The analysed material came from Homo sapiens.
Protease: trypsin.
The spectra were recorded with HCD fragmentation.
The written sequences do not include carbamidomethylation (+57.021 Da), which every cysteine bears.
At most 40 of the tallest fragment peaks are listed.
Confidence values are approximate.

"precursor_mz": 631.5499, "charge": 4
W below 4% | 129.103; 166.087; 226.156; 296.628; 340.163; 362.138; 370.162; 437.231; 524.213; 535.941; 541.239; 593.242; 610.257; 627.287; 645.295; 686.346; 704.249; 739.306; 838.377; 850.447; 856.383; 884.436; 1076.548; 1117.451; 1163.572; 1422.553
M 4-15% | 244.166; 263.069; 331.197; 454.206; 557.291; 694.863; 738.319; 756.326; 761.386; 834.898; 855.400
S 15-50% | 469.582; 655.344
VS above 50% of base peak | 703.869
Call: NPNQSSQVM[+15.9949]DPPTARPTEPESPK
P(correct): 99%
Calculated mass: 2522.1707 Da
Precursor error: -0.1 ppm
Species: Homo sapiens
Measured neutral mass: 2522.170 Da
Residues whose order the peaks leave open: N1-Q4, S6-Q7, P12-R15, P16-T17, P19-E20, P22-K23
Ion assignments: 244.166 [y2], 331.197 [y3], 557.291 [y5], 686.346 [y6], 884.436 [y8], 655.344 [y12++], 437.231 [y12+++], 703.869 [y13++], 469.582 [y13+++], 761.386 [y14++], 834.898 [y15++], 454.206 [b4], 541.239 [b5], 756.326 [b7], 855.400 [b8], 1117.451 [b10], 129.103 [y1-H2O], 226.156 [y2-H2O], 694.863 [y13-H2O++], 524.213 [b5-NH3], 610.257 [b6-H2O], 738.319 [b7-H2O], 739.306 [b7-NH3], 838.377 [b8-NH3], 627.287 [p-NH3++++], 263.069 [internal-M[+15.9949]D], 340.163 [internal-PNQ], 362.138 [internal-VM[+15.9949]D]